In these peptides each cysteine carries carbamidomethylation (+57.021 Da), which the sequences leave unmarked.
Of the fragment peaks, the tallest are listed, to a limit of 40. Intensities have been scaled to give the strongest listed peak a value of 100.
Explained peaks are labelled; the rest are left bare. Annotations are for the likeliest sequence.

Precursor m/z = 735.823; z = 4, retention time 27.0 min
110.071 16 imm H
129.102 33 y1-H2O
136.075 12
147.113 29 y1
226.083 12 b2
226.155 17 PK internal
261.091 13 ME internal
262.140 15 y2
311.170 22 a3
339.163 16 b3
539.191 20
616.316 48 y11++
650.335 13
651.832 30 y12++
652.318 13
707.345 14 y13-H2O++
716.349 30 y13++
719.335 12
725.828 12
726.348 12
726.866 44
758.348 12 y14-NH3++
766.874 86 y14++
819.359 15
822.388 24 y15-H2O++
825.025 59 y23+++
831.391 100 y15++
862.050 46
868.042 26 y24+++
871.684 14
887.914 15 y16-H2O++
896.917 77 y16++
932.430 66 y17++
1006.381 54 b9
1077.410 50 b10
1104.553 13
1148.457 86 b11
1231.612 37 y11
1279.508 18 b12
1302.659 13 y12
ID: [-17.0265]-QNLEGDHNDAAMETEAPKSEGKEDVDK, almost certain, 99%
Modifications: cyclisation to pyroglutamate on the N-terminus
Formula: C119H186N34O51S
Cleavages seen: 13 of 26
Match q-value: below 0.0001
Taxon: Mus musculus
Measured neutral mass: 2939.263 Da
Order taken from the database: Q1-N2, G5-D9, P17-V25

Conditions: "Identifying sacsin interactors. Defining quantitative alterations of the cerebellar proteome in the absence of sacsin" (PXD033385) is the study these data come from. The study covers Homo sapiens and Mus musculus. Experimental condition: strain: C57BL/6; material: cerebellum; genotype: wild type; extract: whole tissue lysate (8 M urea); method: Orbitrap Exploris 480. Proteolysis: trypsin. Fragmentation technique: HCD.